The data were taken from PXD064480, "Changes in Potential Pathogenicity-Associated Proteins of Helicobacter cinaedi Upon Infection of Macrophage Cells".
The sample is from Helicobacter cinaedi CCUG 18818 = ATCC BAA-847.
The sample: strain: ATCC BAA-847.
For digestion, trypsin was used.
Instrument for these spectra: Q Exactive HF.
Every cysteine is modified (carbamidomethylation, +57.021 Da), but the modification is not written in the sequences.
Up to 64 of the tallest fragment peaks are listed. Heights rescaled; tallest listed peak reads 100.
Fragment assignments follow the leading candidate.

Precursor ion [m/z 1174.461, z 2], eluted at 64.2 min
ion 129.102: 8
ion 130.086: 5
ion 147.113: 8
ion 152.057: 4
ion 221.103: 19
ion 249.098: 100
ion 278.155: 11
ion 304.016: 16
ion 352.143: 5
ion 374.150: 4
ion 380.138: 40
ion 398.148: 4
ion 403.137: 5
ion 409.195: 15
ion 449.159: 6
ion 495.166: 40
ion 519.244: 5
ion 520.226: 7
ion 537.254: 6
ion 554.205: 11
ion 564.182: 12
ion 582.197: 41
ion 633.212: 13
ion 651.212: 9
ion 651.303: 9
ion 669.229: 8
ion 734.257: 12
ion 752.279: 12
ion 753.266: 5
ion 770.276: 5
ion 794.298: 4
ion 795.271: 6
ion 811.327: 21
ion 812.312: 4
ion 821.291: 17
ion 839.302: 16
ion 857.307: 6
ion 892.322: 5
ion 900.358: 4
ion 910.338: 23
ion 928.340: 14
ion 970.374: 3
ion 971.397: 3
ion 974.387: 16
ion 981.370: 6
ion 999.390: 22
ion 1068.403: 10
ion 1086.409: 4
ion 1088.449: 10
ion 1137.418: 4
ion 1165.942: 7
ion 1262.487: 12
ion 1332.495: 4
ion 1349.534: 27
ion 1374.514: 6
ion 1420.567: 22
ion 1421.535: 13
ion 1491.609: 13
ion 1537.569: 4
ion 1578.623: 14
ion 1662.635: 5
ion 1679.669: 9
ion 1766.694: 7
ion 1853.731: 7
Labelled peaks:
b2 249.098
b5 582.197
b4 495.166
b3 380.138
y11 1349.534
b9-H2O 910.338
b10 999.390
y12 1420.567
y6 811.327
a2 221.103
y7 974.387
b8-H2O 839.302
y3 409.195
b9 928.340
y14 1578.623
y13 1491.609
b5-H2O 564.182
b7-H2O 752.279
y10 1262.487
y2 278.155
a5 554.205
b11-H2O 1068.403
y8 1088.449
b6-H2O 651.212
y5 651.303
y15 1679.669
y1-H2O 129.102
y1 147.113
b6 669.229
y16 1766.694
y17 1853.731
precursor-NH3 2+ 1165.942
y4-NH3 520.226
y4 537.254
b10-H2O 981.370
b8 857.307
b14 1374.514
a3 352.143
internal CNQ 403.137
y15-NH3 1662.635
y1-NH3 130.086
b7-NH3 753.266
b7 770.276
y4-H2O 519.244
b11 1086.409
y6-NH3 794.298
b15 1537.569
a9 900.358
internal NQM 374.150
y11-NH3 1332.495
b18 2+ 970.374
ID: [-17.0265]-QHMDSSTSAASSSNYCNQMMK [99%]
Mods: cyclisation to pyroglutamate on the N-terminus
Chemical formula: C91H142N28O37S4
Bonds covered: 18 of 20
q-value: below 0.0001
From protein: Ribonuclease pancreatic (RNASE1, P61823)
Protein positions: 37-57
Taxon: Bos taurus
Measured neutral mass: 2346.907 Da